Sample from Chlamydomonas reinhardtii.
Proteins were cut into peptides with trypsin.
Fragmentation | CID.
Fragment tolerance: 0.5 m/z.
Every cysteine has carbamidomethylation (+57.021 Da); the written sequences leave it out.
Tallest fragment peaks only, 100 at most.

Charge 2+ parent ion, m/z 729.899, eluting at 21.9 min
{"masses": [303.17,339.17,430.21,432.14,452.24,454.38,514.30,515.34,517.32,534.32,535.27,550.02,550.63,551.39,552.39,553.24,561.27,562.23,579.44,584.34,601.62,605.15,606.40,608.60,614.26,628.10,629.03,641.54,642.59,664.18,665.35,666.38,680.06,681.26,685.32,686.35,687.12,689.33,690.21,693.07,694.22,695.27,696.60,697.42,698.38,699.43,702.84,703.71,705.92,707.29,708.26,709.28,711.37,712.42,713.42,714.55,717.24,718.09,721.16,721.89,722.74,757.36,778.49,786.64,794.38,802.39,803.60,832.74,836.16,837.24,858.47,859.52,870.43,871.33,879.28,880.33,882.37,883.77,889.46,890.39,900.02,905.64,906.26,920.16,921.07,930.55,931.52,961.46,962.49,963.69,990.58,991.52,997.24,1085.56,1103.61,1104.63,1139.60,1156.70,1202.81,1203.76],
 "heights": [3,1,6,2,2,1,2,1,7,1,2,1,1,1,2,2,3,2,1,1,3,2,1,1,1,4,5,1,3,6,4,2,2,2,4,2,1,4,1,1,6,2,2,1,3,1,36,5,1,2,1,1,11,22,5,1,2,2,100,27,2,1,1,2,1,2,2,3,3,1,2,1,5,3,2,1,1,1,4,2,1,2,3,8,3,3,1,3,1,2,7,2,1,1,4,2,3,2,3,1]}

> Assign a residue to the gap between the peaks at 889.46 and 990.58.
Gap 101.12: threonine (T), residue mass 101.05.

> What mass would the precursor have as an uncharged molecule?
1457.783 Da, found by subtracting 1.00728 from the m/z and multiplying the difference by 2.

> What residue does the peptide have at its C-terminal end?
That is arginine (R).

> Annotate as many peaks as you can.
y2 at 303.17 | y3 at 432.14 | y4 at 561.27 | y5 at 689.33 | y7 at 889.46 | y8 at 990.58 | y9 at 1103.61 | y10 at 1202.81 | b10 at 1156.70 | b10-NH3 at 1139.60 | precursor-H2O 2+ at 721.16 | y5 isotope at 690.21 | y7 isotope at 890.39 | y8 isotope at 991.52 | y9 isotope at 1104.63 | y10 isotope at 1203.76

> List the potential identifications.
QQVLTSLKEEQR
Assignment confidence: very strong
Lower-ranked matches: none

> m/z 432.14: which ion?
The peak at m/z 432.14 is assigned to y3, which represents the last 3 residues (EQR), charge 1+.

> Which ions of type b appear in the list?
b10.